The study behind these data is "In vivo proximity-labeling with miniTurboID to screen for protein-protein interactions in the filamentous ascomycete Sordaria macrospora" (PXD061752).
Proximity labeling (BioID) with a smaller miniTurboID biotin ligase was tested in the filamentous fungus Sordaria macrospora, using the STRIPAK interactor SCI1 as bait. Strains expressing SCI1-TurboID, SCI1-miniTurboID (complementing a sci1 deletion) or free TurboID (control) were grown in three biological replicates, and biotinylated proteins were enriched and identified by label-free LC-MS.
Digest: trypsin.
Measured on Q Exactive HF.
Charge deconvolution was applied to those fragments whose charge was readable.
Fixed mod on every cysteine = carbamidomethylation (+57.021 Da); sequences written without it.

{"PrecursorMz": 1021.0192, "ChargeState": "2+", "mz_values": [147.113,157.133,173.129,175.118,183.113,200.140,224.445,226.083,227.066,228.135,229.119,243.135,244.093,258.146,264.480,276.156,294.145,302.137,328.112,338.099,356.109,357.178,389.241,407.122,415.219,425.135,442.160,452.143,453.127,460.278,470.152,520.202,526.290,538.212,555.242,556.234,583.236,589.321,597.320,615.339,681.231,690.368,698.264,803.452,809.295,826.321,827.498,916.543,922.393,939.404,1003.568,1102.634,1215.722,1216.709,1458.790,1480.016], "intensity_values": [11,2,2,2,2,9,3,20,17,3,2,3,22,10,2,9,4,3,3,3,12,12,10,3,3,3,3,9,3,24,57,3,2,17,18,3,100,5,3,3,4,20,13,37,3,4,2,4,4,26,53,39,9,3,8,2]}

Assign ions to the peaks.
147.113  y1
276.156  y2
389.241  y3
460.278  y4
589.321  y5
690.368  y6
803.452  y7
916.543  y8
229.119  b2
357.178  b3
258.146  y2-H2O
302.137  int(TEA)
415.219  int(ITEA)

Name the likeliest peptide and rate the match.
DIQNPEEALDLITEAIEK
Confidence: confident, 99%

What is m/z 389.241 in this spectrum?
Peak m/z 389.241 -> y3: the last 3 residues (IEK), charge 1+.